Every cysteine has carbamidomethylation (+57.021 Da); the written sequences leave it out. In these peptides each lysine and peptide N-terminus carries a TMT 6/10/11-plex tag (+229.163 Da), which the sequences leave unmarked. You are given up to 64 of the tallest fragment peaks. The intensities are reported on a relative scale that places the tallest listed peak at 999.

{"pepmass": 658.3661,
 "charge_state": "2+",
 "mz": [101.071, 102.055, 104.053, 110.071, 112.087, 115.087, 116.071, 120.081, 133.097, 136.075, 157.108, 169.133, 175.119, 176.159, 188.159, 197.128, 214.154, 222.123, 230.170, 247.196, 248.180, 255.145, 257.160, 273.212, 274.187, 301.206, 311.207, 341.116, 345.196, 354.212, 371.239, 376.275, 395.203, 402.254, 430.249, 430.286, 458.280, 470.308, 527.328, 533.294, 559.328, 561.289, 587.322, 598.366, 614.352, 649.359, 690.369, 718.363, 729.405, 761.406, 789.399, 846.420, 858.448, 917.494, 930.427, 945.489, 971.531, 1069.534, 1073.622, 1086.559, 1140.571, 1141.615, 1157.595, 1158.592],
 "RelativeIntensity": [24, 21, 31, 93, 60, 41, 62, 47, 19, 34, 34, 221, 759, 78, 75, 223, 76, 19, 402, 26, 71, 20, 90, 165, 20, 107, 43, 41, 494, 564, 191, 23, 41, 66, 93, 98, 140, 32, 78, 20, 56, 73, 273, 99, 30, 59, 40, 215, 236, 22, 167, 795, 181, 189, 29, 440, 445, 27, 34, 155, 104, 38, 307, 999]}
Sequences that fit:
* DIEMAGVPVR - high, 99%
PTMs: only the fixed ones; Calculated monoisotopic mass: 1314.7169 Da; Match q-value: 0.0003; From protein: Dimethylglycine dehydrogenase, mitochondrial (NEMVEDRAFT_v1g243380, A7S7H8)
Peak assignments: [(102.055, "imm. E"), (104.053, "imm. M"), (112.087, "imm. R-NH3"), (157.108, "y1-H2O"), (169.133, "internal VP-CO"), (175.119, "y1"), (197.128, "internal VP"), (230.170, "whole tag"), (257.160, "y2-NH3"), (274.187, "y2"), (345.196, "b1"), (354.212, "y3-NH3"), (371.239, "y3"), (430.286, "a2"), (458.280, "b2"), (470.308, "y4"), (527.328, "y5"), (559.328, "a3"), (587.322, "b3"), (598.366, "y6"), (649.359, "prec-H2O^2"), (690.369, "a4"), (718.363, "b4"), (729.405, "y7"), (761.406, "a5"), (789.399, "b5"), (846.420, "b6"), (858.448, "y8"), (917.494, "a7"), (945.489, "b7"), (971.531, "y9"), (1141.615, "b9")]

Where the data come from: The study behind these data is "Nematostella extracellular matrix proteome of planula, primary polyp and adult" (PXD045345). Sample: Nematostella vectensis. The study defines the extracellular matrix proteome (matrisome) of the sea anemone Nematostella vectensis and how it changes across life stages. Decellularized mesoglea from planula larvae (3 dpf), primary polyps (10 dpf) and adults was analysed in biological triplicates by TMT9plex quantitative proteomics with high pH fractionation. Recorded for this sample: material: decellularized mesoglea (extracellular matrix). The peptides come from proteins digested with trypsin. For these measurements the instrument was Q Exactive.